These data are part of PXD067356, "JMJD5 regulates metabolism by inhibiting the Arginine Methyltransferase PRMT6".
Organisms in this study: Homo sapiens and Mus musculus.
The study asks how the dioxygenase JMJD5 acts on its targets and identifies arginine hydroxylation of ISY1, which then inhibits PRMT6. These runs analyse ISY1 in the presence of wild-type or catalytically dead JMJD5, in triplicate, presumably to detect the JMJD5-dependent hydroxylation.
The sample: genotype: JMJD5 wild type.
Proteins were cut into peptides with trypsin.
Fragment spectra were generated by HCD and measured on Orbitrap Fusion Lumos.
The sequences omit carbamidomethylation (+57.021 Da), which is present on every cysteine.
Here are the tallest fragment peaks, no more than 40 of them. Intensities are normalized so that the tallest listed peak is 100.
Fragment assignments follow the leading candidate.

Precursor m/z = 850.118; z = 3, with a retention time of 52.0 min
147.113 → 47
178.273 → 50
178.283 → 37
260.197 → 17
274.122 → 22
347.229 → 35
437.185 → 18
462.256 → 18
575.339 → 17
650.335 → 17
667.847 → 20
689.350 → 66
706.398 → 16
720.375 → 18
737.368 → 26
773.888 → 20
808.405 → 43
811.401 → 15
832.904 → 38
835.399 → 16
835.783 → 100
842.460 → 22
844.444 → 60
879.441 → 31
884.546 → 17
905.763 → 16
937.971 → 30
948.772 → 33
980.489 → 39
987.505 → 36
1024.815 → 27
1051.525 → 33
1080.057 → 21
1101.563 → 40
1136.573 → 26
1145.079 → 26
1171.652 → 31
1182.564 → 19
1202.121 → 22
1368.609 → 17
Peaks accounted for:
- y1+, 147.113
- y2+, 260.197
- y3+, 347.229
- y4+, 462.256
- y5+, 575.339
- y8+, 884.546
- y11+, 1171.652
- b11++, 689.350
- b14++, 832.904
- b16++, 937.971
- b17++, 987.505
- b19++, 1101.563
- b20++, 1145.079
- b20-NH3++, 1136.573
- precursor-NH3+++, 844.444
Top hit: [Carbamyl]-YPESRIGRLFDGTEPIVLDSLK (prob. 25%) / another sequence or form (prob. 75%)
Measured neutral mass: 2547.332 Da